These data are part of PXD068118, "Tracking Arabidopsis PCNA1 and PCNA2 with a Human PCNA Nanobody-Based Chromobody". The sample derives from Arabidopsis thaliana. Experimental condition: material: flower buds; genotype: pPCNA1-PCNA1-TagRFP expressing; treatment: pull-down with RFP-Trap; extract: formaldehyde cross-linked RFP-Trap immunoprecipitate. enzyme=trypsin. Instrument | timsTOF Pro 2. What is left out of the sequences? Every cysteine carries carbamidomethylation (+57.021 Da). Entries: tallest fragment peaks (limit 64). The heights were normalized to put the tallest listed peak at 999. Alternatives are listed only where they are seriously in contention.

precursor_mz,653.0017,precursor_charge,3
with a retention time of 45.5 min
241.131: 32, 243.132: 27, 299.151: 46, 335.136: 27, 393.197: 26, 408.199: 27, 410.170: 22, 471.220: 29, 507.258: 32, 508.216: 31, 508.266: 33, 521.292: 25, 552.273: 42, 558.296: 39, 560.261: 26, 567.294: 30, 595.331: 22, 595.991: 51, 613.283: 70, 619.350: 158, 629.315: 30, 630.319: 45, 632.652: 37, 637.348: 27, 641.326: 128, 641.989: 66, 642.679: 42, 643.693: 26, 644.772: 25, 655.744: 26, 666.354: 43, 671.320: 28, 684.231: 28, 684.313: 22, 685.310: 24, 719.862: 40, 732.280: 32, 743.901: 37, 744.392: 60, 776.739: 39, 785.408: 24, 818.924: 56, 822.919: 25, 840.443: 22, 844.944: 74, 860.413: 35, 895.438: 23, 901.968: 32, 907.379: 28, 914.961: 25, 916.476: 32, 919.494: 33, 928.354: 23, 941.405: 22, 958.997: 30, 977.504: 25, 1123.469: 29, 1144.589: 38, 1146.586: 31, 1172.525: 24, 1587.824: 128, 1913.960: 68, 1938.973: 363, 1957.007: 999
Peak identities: 619.35 [y5+]; 1144.59 [y10+]; 743.90 [y13++]; 1587.82 [y14+]; 844.94 [y15++]; 901.97 [y16++]; 471.22 [b4+]; 685.31 [b6+]; 613.28 [b11++]; 840.44 [b15++]; 785.41 [y14-H2O++]; 552.27 [b5-H2O+]; 241.13 [a2+]; 1957.01 [prec+]
Possible peptides:
1. (+26)-QNTTVDKPEDAIVIEMK, 0.90
Mods: an acetaldehyde adduct on the N-terminus | Error: -2.1 ppm | Share of listed intensity explained: 45% | Cleavages seen: 9 of 16 | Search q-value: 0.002 | Residues the ladder does not order: V5-D6, P8-A11, V13-E15, M16-K17